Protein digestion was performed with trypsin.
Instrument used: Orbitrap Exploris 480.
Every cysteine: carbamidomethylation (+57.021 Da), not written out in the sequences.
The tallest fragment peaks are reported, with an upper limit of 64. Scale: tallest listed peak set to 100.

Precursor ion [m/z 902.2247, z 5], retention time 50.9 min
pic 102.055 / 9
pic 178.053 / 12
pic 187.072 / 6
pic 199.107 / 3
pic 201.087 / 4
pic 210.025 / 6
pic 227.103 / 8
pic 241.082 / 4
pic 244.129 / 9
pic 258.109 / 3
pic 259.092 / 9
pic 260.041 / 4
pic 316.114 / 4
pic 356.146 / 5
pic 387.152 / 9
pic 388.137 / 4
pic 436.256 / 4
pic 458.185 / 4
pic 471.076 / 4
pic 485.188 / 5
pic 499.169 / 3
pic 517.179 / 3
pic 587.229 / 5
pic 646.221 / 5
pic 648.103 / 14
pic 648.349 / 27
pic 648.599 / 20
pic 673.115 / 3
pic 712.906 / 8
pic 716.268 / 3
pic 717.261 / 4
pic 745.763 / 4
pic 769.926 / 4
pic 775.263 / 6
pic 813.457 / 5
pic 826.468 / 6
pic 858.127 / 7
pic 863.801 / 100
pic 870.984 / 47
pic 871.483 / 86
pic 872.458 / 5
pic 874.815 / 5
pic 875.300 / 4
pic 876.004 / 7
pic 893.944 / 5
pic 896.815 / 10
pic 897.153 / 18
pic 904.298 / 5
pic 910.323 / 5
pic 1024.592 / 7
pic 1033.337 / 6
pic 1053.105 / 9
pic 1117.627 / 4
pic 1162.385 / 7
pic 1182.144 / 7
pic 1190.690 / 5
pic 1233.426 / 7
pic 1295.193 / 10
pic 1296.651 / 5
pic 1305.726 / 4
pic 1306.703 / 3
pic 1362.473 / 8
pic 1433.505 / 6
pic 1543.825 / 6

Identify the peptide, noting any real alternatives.
EEEEEEEEEAEAGEEAVPEEEGPTVVLNPHPSLGYKEIRK
Probability correct: 0.99
Also possible: nothing close

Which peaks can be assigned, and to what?
1190.690 → y_10
712.906 → y_12 2+
769.926 → y_13 2+
826.468 → y_14 2+
876.004 → y_15 2+
1024.592 → y_18 2+
1053.105 → y_19 2+
1117.627 → y_20 2+
1182.144 → y_21 2+
1295.193 → y_23 2+
863.801 → y_23 3+
896.815 → y_24 3+
259.092 → b_2
388.137 → b_3
517.179 → b_4
646.221 → b_5
775.263 → b_6
904.298 → b_7
1033.337 → b_8
1162.385 → b_9
1233.426 → b_10
1362.473 → b_11
1433.505 → b_12
241.082 → b_2-H2O
499.169 → b_4-H2O
102.055 → a_1
187.072 → internal-GE
199.107 → internal-PT
201.087 → internal-EA
227.103 → internal-PE
258.109 → internal-EAG
316.114 → internal-GEE
356.146 → internal-PEE
387.152 → internal-EAGE
485.188 → internal-PEEE
897.153 → y_24 3+ M+1

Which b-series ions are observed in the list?
b2, b3, b4, b5, b6, b7, b8, b9, b10, b11 and b12.

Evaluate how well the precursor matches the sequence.
Calc. m/z 902.2217, error +3.3 ppm.

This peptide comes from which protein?
Chromogranin-A (CHGA, P10645), residues 228 to 267.